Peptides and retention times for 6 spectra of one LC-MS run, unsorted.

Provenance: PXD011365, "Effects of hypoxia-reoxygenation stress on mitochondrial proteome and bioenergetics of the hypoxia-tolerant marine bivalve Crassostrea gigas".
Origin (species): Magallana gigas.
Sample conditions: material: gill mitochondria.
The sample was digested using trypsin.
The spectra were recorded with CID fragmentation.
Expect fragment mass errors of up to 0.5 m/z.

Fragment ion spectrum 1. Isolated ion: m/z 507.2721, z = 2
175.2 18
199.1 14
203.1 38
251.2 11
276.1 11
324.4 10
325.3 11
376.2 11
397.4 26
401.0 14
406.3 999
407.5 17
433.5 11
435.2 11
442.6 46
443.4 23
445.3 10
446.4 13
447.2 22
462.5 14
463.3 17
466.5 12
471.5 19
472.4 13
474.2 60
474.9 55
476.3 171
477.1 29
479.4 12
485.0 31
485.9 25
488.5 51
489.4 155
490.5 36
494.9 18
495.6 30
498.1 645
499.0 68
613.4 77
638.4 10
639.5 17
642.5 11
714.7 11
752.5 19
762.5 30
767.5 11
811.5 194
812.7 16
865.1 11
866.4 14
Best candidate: TTPTPQVNR
Conf.: fairly confident, 85%
Other candidates: nothing close
Matched peaks: 203.1 b2, 397.4 y7-H2O²⁺, 406.3 y7²⁺, 498.1 precursor-H2O²⁺, 613.4 y5, 811.5 y7, 812.7 y7 iso1
RT (min): 11.8

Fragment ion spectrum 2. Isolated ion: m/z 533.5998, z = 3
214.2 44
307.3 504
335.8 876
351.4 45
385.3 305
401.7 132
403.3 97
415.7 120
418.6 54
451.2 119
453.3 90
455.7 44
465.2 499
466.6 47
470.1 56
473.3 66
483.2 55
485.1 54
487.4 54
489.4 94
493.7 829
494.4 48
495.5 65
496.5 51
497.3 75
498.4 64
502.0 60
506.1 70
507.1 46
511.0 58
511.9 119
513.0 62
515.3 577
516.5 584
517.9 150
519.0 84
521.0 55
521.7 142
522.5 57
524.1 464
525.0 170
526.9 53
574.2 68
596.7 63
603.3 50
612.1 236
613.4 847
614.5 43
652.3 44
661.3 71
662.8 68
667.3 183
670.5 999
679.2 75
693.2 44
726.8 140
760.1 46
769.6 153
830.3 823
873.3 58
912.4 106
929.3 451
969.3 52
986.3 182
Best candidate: LNEM(ox)YYVGPIQQK
Conf.: confident, 99%
Other candidates: nothing close
Matched peaks: 307.3 y5²⁺, 335.8 y6²⁺, 385.3 y7²⁺, 403.3 y3, 415.7 b6²⁺, 465.2 b7²⁺, 493.7 b8²⁺, 516.5 y4, 613.4 y5, 614.5 y5 iso1, 662.8 b11²⁺, 667.3 b5, 670.5 y6, 726.8 b12²⁺, 769.6 y7, 830.3 b6, 912.4 b7-NH3, 929.3 b7, 986.3 b8
RT (min): 44.7

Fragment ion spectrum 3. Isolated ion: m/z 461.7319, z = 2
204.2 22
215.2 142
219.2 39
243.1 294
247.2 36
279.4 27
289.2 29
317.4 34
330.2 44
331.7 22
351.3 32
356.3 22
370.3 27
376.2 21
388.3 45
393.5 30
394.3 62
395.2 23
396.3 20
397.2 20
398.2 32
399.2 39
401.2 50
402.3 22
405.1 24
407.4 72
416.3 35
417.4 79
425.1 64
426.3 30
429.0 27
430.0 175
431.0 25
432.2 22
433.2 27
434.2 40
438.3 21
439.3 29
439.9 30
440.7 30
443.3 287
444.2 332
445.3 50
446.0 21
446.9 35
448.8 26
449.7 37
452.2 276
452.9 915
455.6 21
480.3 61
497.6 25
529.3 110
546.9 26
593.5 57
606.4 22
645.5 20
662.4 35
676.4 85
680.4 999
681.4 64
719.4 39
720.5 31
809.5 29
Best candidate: LESLEM(ox)GK
Conf.: confident, 99%
Other candidates: nothing close
Matched peaks: 204.2 y2, 215.2 a2, 243.1 b2, 330.2 b3, 351.3 y3, 443.3 b4, 452.9 precursor-H2O²⁺, 480.3 y4, 662.4 y6-H2O, 680.4 y6, 681.4 y6 iso1, 719.4 b6
RT (min): 19.5

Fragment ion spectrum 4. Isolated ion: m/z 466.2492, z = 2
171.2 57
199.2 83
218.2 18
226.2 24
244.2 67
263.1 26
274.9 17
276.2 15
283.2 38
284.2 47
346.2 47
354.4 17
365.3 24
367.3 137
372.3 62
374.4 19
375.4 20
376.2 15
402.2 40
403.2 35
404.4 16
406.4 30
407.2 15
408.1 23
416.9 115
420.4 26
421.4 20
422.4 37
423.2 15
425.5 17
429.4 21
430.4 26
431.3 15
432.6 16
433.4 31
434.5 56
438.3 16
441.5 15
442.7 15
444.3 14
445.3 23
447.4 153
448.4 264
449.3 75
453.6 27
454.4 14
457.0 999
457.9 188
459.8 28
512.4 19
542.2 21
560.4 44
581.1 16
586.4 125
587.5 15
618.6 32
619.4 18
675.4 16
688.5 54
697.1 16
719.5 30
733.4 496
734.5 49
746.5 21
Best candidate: VVM(ox)DVQPK
Conf.: fairly confident, 95%
Other candidates: nothing close
Matched peaks: 171.2 a2, 199.2 b2, 226.2 y2-H2O, 244.2 y2, 346.2 b3, 367.3 y6²⁺, 372.3 y3, 416.9 y7²⁺, 457.0 precursor-H2O²⁺, 560.4 b5, 586.4 y5, 587.5 y5 iso1, 688.5 b6, 733.4 y6, 734.5 y6 iso1
RT (min): 10.1

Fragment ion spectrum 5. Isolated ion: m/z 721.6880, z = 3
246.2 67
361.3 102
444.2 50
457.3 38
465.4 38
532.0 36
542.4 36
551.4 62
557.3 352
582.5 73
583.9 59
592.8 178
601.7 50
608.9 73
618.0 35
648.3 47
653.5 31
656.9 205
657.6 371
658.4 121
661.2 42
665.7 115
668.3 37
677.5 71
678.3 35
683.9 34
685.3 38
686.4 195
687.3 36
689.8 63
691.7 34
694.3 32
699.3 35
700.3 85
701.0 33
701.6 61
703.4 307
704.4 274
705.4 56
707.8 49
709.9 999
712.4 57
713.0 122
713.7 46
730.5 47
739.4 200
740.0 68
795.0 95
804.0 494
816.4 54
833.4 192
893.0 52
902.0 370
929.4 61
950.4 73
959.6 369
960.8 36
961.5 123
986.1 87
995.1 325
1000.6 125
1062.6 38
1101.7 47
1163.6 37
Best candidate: RGDQPVYLATTQM(ox)EPVDAR
Conf.: confident, 99%
Other candidates: nothing close
Matched peaks: 246.2 y2, 361.3 y3, 457.3 b4, 465.4 b8²⁺, 532.0 y9²⁺, 551.4 b10²⁺, 557.3 y5, 582.5 y10²⁺, 592.8 b11-H2O²⁺, 618.0 y11²⁺, 653.5 b6, 656.9 b12-H2O²⁺, 665.7 y12-H2O²⁺ or b12²⁺, 686.4 y6, 687.3 y6 iso1, 730.5 b13-H2O²⁺, 739.4 b13²⁺, 795.0 b14-H2O²⁺, 804.0 b14²⁺, 833.4 y7, 902.0 b16²⁺, 959.6 b17²⁺, 961.5 y8, 986.1 b18-H2O²⁺, 995.1 b18²⁺, 1000.6 b9, 1062.6 y9, 1101.7 b10, 1163.6 y10
RT (min): 40.4

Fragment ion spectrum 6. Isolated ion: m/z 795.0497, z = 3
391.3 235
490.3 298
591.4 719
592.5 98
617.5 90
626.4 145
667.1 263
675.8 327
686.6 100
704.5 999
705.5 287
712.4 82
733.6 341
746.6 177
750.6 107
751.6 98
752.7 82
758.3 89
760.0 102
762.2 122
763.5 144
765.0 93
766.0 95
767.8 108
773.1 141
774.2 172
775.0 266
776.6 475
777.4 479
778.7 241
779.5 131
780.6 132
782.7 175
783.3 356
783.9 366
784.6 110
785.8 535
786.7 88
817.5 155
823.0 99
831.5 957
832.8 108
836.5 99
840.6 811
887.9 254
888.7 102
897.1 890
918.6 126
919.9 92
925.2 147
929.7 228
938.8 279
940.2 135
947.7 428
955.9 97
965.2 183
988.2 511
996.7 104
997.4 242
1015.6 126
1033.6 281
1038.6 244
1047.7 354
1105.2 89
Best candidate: GAGPTAAGESHEDAVDTILTVTDR
Conf.: confident, 99%
Other candidates: nothing close
Matched peaks: 391.3 y3, 490.3 y4, 591.4 y5, 592.5 y5 iso1, 626.4 b14²⁺, 675.8 b15²⁺, 704.5 y6, 705.5 y6 iso1, 712.4 b9, 733.6 b16²⁺ or y21³⁺, 775.0 b17-H2O²⁺, 783.9 b17²⁺, 817.5 y7, 831.5 b18-H2O²⁺, 836.5 y15²⁺, 840.6 b18²⁺, 897.1 b19²⁺, 918.6 y8, 929.7 y17²⁺, 947.7 b20²⁺, 965.2 y18²⁺, 988.2 b21-H2O²⁺, 1015.6 y9-H2O, 1033.6 y9, 1047.7 b22²⁺, 1105.2 b23²⁺
RT (min): 61.3